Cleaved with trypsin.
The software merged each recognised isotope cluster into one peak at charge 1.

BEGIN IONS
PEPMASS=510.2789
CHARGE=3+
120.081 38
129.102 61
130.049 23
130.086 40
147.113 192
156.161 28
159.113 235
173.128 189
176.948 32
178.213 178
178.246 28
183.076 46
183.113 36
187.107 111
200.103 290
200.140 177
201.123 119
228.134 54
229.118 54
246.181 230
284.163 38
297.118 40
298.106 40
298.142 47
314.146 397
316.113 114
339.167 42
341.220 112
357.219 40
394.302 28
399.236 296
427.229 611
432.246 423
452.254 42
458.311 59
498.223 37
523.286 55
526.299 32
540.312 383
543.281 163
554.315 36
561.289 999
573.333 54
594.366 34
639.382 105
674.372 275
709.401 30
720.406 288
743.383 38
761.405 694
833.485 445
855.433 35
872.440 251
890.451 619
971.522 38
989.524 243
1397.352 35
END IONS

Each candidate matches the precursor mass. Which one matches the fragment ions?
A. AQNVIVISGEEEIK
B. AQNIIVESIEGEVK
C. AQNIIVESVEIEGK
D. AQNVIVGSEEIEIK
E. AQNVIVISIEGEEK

Selected: B, AQNIIVESIEGEVK. How many b and y ions does each candidate match? 4 for A, 13 for B, 10 for C, 4 for D and 4 for E.

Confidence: confident, 99%
Assignments: 147.113 = y1; 246.181 = y2; 432.246 = y4; 561.289 = y5; 674.372 = y6; 761.405 = y7; 890.451 = y8; 989.524 = y9; 200.103 = b2; 314.146 = b3; 427.229 = b4; 540.312 = b5; 639.382 = b6; 129.102 = y1-H2O; 130.086 = y1-NH3; 543.281 = y5-H2O; 872.440 = y8-H2O; 183.076 = b2-NH3; 297.118 = b3-NH3; 523.286 = b5-NH3; 399.236 = a4; 173.128 = internal SI-CO; 183.113 = internal SI-H2O; 200.140 = internal NI-CO; 201.123 = internal SI; 228.134 = internal NI; 229.118 = internal VE; 298.106 = internal EGE-H2O; 316.113 = internal EGE; 341.220 = internal NII